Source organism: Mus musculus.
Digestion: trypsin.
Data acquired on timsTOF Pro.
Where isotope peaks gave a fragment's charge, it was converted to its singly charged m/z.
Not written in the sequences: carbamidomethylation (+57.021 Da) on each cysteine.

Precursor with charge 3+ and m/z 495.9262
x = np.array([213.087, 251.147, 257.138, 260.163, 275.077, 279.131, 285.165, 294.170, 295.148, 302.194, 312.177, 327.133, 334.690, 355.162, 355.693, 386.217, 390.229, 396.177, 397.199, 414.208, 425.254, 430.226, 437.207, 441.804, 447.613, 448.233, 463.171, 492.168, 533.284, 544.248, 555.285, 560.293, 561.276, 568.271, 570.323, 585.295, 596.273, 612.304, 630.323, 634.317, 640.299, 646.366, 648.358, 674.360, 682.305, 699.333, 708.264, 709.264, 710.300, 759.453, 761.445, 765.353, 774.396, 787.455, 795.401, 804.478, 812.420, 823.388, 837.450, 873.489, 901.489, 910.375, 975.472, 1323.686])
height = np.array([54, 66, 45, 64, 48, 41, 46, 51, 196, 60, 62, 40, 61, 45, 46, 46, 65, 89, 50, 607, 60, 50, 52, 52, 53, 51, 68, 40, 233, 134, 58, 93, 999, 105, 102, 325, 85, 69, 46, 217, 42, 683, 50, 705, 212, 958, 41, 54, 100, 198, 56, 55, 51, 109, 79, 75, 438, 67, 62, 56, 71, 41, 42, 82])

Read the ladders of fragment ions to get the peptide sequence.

Precursor record: m/z 495.9262 | charge 3+ | neutral mass 1484.757 Da.

The y ions, taken from the C-terminus, build up from water plus a proton (19.018):
y2 312.177: +293.159 = possibly H + R
y3 425.254: +113.077 = L/I
y4 585.295: +160.041 = C(+57.02)
y5 699.333: +114.038 = N
y6 812.420: +113.087 = L/I
From the final y ion to the full peptide (MH+): 673.34 = an open gap

Series: b; read from: N-terminus; start: a proton (1.007):
b2 285.165: +284.158 = possibly Q + R
b3 414.208: +129.043 = E
b4 561.276: +147.068 = F
b5 674.360: +113.084 = L/I
b6 787.455: +113.095 = L/I
b7 901.489: +114.034 = N

Combined: <gap 284.158>EFLLNCL<gap 293.159>. These steps give only the mass of each gap. Mass does not tell L from I, so L stands for either.

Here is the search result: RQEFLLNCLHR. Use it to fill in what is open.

RQ accounts for the 284.158 gap (calc. 284.160).
HR accounts for the 293.159 gap (calc. 293.160).
Whole peptide: calculated 1484.767 Da, measured 1484.757.

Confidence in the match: firm, 99%
Annotated peaks: int(NC) = 275.077, b2 = 285.165, y2-NH3 = 295.148, y2 = 312.177, a3 = 386.217, b3 = 414.208, y3 = 425.254, a4 = 533.284, b4-NH3 = 544.248, b4 = 561.276, y4-NH3 = 568.271, y4 = 585.295, a5 = 646.366, b5 = 674.360, y5-NH3 = 682.305, y5 = 699.333, a6 = 759.453, b6 = 787.455, y6-NH3 = 795.401, y6 = 812.420, a7 = 873.489, b7 = 901.489